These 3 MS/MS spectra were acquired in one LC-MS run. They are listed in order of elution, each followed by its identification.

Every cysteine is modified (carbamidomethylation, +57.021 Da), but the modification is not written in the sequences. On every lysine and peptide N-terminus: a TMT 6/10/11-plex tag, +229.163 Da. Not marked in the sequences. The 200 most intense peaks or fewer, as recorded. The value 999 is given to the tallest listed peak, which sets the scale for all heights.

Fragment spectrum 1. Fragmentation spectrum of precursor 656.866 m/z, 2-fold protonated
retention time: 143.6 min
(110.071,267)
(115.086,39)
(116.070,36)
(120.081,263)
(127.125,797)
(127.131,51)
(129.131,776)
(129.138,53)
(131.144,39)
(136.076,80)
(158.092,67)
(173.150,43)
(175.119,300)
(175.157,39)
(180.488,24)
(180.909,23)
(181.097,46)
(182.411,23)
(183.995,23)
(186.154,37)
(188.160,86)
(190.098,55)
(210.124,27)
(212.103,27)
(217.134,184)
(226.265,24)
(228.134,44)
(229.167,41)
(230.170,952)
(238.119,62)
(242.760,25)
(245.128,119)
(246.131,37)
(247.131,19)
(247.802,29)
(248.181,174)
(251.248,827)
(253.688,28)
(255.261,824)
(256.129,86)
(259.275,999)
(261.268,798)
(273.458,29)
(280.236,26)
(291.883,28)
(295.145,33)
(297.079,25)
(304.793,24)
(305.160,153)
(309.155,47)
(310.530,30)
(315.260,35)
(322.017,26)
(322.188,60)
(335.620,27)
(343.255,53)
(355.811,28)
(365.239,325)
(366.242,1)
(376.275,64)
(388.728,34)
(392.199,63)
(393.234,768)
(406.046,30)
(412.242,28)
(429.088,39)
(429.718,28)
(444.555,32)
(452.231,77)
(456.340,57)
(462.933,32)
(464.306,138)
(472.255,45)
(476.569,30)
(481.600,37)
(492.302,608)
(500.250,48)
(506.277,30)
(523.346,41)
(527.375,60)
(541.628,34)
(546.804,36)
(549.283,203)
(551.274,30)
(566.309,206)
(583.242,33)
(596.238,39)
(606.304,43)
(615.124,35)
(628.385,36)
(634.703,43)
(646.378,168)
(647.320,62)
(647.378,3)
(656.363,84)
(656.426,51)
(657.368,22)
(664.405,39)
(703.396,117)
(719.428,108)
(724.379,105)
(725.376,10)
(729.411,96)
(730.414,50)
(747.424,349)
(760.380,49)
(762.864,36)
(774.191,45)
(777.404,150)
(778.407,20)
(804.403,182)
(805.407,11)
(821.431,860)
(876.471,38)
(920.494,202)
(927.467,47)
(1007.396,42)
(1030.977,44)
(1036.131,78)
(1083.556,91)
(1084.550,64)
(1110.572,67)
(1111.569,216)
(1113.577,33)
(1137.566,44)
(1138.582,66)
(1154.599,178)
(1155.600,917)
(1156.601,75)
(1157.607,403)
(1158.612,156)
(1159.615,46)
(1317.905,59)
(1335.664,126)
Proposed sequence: YVPGTPFFR
Confidence: confident, 99%
Fragment annotation:
175.119: y(1)
322.188: y(2)
566.309: y(4)
724.379: y(6)
821.431: y(7)
920.494: y(8)
393.234: b(1)
492.302: b(2)
646.378: b(4)
747.424: b(5)
158.092: y(1)-NH3
305.160: y(2)-NH3
452.231: y(3)-NH3
549.283: y(4)-NH3
804.403: y(7)-NH3
729.411: b(5)-H2O
365.239: a(1)
464.306: a(2)
719.428: a(5)
238.119: internal PGT-H2O
256.129: internal PGT
392.199: internal PFF
500.250: internal PGTPF
647.320: internal PGTPFF
120.081: Imm-F
136.076: Imm-Y
230.170: tag ion
127.125: reporter ion
127.131: reporter ion
129.131: reporter ion
129.138: reporter ion
131.144: reporter ion
366.242: a(1) isotope
647.378: b(4) isotope
725.376: y(6) isotope
730.414: b(5)-H2O isotope
805.407: y(7)-NH3 isotope

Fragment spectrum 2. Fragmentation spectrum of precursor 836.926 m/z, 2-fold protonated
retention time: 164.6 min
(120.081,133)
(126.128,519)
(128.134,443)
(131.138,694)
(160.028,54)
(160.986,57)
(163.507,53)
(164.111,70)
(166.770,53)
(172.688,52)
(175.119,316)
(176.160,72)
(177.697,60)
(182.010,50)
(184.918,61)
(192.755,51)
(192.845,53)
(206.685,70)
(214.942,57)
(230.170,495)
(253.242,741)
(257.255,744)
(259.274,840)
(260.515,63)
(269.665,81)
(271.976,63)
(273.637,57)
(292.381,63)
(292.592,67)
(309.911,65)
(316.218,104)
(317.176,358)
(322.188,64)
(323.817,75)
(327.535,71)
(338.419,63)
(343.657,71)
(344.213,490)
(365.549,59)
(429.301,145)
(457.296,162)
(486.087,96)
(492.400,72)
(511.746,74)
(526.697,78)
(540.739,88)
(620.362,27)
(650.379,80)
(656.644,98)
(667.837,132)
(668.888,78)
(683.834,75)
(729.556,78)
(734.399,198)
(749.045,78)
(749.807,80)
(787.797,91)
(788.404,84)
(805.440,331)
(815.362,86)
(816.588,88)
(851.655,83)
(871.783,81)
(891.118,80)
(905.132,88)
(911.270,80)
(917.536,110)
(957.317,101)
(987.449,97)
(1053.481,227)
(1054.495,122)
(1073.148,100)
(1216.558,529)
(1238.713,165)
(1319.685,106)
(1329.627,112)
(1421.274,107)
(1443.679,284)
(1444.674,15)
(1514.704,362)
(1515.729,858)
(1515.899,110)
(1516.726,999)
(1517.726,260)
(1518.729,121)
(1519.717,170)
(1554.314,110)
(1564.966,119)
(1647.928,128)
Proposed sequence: NIYGGAMTQWFR
Confidence: confident, 99%
Fragment annotation:
175.119: y(1)
322.188: y(2)
1053.481: y(9)
1216.558: y(10)
1329.627: y(11)
344.213: b(1)
457.296: b(2)
620.362: b(3)
734.399: b(5)
805.440: b(6)
788.404: b(6)-NH3
316.218: a(1)
429.301: a(2)
120.081: Imm-F
230.170: tag ion
126.128: reporter ion
128.134: reporter ion
131.138: reporter ion

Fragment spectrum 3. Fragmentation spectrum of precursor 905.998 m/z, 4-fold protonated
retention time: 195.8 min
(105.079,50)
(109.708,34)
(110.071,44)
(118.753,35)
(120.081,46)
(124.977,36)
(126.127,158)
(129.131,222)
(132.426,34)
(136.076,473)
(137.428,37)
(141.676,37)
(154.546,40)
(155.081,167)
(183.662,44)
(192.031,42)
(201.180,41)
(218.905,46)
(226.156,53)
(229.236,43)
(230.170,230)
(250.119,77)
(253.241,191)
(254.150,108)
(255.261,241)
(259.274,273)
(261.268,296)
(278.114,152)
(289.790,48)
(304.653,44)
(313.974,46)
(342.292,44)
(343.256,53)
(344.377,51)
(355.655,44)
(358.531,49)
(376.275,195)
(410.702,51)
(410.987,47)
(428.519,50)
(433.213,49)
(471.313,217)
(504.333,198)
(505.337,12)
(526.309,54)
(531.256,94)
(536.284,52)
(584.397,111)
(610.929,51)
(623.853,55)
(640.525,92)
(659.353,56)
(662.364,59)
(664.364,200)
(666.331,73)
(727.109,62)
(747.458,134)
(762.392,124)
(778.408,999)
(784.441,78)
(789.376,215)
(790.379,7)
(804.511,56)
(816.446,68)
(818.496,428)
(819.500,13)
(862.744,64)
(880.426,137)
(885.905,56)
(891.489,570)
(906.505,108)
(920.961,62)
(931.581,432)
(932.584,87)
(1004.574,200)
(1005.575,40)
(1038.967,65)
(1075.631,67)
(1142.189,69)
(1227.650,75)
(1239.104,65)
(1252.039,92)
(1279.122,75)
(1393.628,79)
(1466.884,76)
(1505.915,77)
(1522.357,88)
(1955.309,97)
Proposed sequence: LQLYAIPARDPSQQLPGVYNYLINCQK
Confidence: confident, 99%
Fragment annotation:
376.275: y(1)
504.333: y(2)
664.364: y(3)
778.408: y(4)
891.489: y(5)
1004.574: y(6)
343.256: b(1)
471.313: b(2)
584.397: b(3)
747.458: b(4)
818.496: b(5)
931.581: b(6)
155.081: internal PG
250.119: internal YN-CO
254.150: internal PGV
278.114: internal YN
531.256: internal PGVYN
136.076: Imm-Y
230.170: tag ion
126.127: reporter ion
129.131: reporter ion
505.337: y(2) isotope
819.500: b(5) isotope
932.584: b(6) isotope
1005.575: y(6) isotope

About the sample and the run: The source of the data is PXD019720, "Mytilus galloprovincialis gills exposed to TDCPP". The specimen is from Mytilus galloprovincialis. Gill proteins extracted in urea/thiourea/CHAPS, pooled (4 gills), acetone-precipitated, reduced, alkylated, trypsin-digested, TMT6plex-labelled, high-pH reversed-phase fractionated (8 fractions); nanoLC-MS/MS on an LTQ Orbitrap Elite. Proteins were proteolysed with trypsin. What were the spectra measured on? LTQ Orbitrap Elite.